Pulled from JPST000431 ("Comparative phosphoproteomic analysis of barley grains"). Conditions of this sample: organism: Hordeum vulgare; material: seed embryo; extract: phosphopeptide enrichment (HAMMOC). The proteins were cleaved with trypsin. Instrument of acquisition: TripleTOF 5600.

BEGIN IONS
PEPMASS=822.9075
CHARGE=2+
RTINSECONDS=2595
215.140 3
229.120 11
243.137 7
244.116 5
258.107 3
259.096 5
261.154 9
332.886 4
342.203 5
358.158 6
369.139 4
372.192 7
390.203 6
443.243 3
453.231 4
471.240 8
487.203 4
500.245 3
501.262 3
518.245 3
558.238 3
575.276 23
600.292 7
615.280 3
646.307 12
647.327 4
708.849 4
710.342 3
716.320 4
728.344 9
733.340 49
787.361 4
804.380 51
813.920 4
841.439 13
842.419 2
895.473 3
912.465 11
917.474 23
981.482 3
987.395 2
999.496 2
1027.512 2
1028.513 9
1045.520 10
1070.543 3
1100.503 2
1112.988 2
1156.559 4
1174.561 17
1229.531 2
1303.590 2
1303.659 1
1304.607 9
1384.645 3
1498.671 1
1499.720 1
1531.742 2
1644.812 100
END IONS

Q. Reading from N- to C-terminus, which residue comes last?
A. Lysine (K).

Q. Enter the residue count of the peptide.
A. It has 15 residues.

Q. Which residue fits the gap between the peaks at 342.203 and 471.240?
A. Gap 129.037: glutamate (E), residue mass 129.043.

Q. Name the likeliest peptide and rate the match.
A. LDLEEQLASAGQENK
ID confidence: 0.99

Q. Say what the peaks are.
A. {"b(2)": 229.120, "EQ internal": 258.107, "y(2)": 261.154, "b(3)": 342.203, "DLE internal": 358.158, "y(3)-H2O": 372.192, "y(3)": 390.203, "b(4)-H2O": 453.231, "b(4)": 471.240, "DLEE internal": 487.203, "y(4)-H2O": 500.245, "y(5)": 575.276, "b(5)": 600.292, "y(6)": 646.307, "y(13)²⁺": 708.849, "b(6)-H2O": 710.342, "y(7)-NH3": 716.320, "b(6)": 728.344, "y(7)": 733.340, "y(8)-NH3": 787.361, "y(8)": 804.380, "b(7)": 841.439, "b(8)": 912.465, "y(9)": 917.474, "b(9)-H2O": 981.482, "b(9)": 999.496, "y(10)-H2O": 1027.512, "y(10)-NH3": 1028.513, "y(10)": 1045.520, "b(10)": 1070.543, "y(11)-H2O": 1156.559, "y(11)": 1174.561, "y(12)": 1303.590, "b(13)": 1384.645, "y(14)": 1531.742, "parent": 1644.812}

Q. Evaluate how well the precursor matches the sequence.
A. Theory gives m/z 822.9074; the error is then +0.1 ppm.

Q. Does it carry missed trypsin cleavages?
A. There are none.

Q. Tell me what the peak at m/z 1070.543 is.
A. The ion b(10) gives the peak at m/z 1070.543; it corresponds to the first 10 residues (LDLEEQLASA), charge 1+.

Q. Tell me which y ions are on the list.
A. y2, y3, y5, y6, y7, y8, y9, y10, y11, y12, y13 and y14.